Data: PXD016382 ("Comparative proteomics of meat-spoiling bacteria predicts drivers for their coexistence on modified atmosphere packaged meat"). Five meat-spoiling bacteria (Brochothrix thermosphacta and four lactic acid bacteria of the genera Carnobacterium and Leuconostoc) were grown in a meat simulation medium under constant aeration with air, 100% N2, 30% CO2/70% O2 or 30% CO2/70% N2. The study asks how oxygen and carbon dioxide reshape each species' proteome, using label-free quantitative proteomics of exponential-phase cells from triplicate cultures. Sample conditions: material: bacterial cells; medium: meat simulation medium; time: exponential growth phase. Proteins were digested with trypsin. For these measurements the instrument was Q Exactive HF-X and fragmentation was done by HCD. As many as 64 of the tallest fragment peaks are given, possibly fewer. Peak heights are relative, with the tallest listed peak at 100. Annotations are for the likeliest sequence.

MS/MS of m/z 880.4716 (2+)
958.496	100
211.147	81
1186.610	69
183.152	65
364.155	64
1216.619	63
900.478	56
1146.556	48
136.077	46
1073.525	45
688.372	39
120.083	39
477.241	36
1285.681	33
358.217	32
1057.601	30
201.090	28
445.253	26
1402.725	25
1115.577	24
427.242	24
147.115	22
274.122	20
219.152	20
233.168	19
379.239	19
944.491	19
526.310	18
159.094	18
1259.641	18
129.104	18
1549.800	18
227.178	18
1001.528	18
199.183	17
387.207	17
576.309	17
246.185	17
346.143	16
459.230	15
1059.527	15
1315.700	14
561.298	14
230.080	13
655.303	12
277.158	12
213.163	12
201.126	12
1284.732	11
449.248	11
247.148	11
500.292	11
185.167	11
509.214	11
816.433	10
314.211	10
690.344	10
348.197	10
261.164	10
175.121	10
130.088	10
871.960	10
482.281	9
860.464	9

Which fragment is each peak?
y(1) +K 147.115; y(2) +V 246.185; y(5) +AED 561.298; y(6) +E 690.344; y(8) +PI 900.478; y(9) +T 1001.528; y(10) +N 1115.577; y(11) +T 1216.619; y(12) +V 1315.700; y(13) +S 1402.725; y(14) +F 1549.800; b(2) +PL 211.147; b(3) +F 358.217; b(4) +S 445.253; b(8) 860.464; y(1)-18 129.104; y(1)-17 130.088; b(4)-18 427.242; b(5)-18 526.310; a(2) 183.152; prec-17^2 871.960; internal LFS 348.197; internal PIEAED 655.303; Imm-F 120.083

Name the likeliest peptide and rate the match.
* PLFSVTNTPIEAEDVK, almost certain, 99%

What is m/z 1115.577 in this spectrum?
The peak at m/z 1115.577 is y(10): the last 10 residues (NTPIEAEDVK), charge 1+.

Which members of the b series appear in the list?
b2, b3, b4 and b8.